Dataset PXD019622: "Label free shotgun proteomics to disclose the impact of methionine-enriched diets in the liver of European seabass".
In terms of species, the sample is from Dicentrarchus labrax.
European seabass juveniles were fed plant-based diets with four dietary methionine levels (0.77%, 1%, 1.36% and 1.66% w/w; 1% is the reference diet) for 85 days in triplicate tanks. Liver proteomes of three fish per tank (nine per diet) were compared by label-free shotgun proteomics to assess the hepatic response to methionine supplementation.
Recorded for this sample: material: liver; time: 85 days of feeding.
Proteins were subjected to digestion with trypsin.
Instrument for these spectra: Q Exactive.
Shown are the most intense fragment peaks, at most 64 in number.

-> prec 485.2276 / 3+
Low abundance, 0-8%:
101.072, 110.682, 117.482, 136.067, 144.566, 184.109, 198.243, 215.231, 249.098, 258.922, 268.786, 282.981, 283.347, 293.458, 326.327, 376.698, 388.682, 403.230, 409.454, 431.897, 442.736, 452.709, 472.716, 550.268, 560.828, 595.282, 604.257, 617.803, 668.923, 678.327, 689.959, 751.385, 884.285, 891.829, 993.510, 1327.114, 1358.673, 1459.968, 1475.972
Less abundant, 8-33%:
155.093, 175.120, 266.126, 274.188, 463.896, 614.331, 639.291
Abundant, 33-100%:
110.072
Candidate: HQMLEHQM[+15.9949]EVR (high, 99%)
Modified residues: oxidation on M8
Chemical formula: C59H96N20O19S2
Theoretical neutral mass: 1452.6602 Da
Bonds covered: 8 of 10
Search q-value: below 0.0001
Source protein: Spectrin beta chain (sptbn2, A0A8C4DBY1)
Position in protein: 1460-1470
Neutral mass: 1452.661 Da
Labelled peaks: Imm-Q 101.07 | Imm-H 110.07 | y1 175.12 | b2-NH3 249.10 | b2 266.13 | y2 274.19 | b6 2+ 388.68 | y3 403.23 | b7 2+ 452.71 | parent-CH4SO 3+ 463.90 | y7 2+ 472.72 | y4 550.27 | y5-CH4SO 614.33 | b5 639.29 | y5 678.33 | y6-CH4SO 751.39 | y8-CH4SO 993.51